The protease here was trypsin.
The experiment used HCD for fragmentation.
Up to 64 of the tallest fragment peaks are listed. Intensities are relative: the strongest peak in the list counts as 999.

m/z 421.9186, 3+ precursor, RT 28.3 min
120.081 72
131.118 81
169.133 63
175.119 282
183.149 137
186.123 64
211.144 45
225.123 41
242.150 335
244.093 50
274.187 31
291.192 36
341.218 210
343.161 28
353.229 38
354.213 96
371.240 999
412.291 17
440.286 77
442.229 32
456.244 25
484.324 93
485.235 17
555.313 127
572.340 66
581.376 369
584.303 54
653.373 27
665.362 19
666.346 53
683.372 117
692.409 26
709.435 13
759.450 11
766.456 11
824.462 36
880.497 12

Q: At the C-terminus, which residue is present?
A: The residue is arginine (R).

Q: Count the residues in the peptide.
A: Residue count: 11.

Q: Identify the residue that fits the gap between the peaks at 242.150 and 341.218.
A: The spacing comes out at 99.068. That corresponds to valine (V), residue mass 99.068.

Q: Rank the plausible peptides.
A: LQVVDQPLPVR
Match probability: 0.99

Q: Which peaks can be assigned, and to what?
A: 371.24 y3, 581.38 y5, 242.15 b2, 175.12 y1, 341.22 b3, 183.15 internal PL-CO, 555.31 b5, 683.37 b6, 354.21 y3-NH3, 484.32 y4, 440.29 b4, 186.12 y3++, 666.35 b6-NH3, 244.09 internal DQ, 211.14 internal PL, 225.12 b2-NH3, 353.23 y3-H2O, 824.46 y7, 291.19 y5++, 442.23 internal QVVD, 274.19 y2, 343.16 internal VDQ, 692.41 y6-NH3, 665.36 b6-H2O, 412.29 a4, 709.44 y6

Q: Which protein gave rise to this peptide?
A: Fatty acid synthase (FASN, P49327), residues 374 to 384.

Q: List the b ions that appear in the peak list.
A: b2, b3, b4, b5 and b6.

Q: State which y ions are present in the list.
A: y1, y2, y3, y4, y5, y6 and y7.